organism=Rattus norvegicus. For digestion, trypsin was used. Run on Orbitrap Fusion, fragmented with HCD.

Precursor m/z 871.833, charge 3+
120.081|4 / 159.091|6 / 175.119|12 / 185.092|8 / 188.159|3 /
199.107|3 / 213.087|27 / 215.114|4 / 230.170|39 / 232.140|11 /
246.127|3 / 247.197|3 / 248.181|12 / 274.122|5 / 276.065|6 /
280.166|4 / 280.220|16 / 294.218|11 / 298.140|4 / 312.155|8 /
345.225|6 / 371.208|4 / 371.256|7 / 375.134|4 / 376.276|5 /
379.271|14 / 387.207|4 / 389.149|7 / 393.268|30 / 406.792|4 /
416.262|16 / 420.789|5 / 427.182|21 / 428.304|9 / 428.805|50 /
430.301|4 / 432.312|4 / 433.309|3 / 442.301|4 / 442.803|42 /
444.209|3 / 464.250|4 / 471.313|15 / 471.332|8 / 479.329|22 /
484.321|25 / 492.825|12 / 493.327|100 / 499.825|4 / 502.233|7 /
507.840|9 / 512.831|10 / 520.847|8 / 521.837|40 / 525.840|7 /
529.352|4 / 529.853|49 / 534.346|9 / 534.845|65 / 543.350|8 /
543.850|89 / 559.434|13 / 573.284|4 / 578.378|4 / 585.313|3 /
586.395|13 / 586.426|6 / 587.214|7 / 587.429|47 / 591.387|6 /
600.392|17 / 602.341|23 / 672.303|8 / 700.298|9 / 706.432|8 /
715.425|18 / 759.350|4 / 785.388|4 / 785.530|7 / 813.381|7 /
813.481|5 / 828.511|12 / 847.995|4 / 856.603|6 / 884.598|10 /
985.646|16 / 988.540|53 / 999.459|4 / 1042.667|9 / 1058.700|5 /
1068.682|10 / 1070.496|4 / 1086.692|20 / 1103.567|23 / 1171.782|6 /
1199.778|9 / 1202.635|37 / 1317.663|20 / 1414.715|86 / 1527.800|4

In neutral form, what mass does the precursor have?
M = (m/z − 1.00728) × 3 = 2612.477 Da.

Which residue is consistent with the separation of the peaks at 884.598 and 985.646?
That is a gap of 101.048, so it matches threonine (T) (residue mass 101.048).

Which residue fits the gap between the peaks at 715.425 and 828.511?
Taking the difference yields 113.086, in agreement with leucine or isoleucine (L/I), residue mass 113.084.

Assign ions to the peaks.
175.119: y1+ +R; 232.140: y2+ +G; 345.225: y3+ +I; 416.262: y4+ +A; 602.341: y5+ +W; 715.425: y6+ +L; 828.511: y7+ +L; 988.540: y8+ +C(+57.02); 1103.567: y9+ +D; 1202.635: y10+ +V; 1317.663: y11+ +D; 1414.715: y12+ +P; 1527.800: y13+ +I; 587.429: b1+ +(+229.16)-K(+229.16); 294.218: b1++; 785.530: b3+ +PT; 393.268: b3++; 884.598: b4+ +V; 442.803: b4++; 985.646: b5+ +T; 493.327: b5++; 1086.692: b6+ +T; 543.850: b6++; 1199.778: b7+ +I; 600.392: b7++; 706.432: b9++ +PD; 813.481: b11++ +VD; 215.114: y2-NH3+; 585.313: y5-NH3+; 484.321: b5-H2O++; 1068.682: b6-H2O+; 534.845: b6-H2O++; 591.387: b7-H2O++; 559.434: a1+; 856.603: a4+; 1058.700: a6+; 1171.782: a7+; 185.092: int(PD-CO); 199.107: int(PT); 213.087: int(PD); 246.127: int(C(+57.02)L-CO); 274.122: int(C(+57.02)L); 276.065: int(DC(+57.02)); 312.155: int(PDV); 371.208: int(LWA); 375.134: int(VDC(+57.02)); 387.207: int(C(+57.02)LL); 389.149: int(DC(+57.02)L); 427.182: int(PDVD); 502.233: int(DC(+57.02)LL); 573.284: int(C(+57.02)LLW); 587.214: int(PDVDC(+57.02)); 700.298: int(PDVDC(+57.02)L); 159.091: W immonium; 230.170: tag ion

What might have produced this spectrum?
(+229.16)-K(+229.16)PTVTTIPDVDC(+57.02)LLWAIGR
Estimated probability: 99%

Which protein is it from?
Glutathione reductase (Gsr, P70619), residues 219 to 237.

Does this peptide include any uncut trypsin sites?
None present.

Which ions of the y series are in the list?
y1, y2, y3, y4, y5, y6, y7, y8, y9, y10, y11, y12 and y13.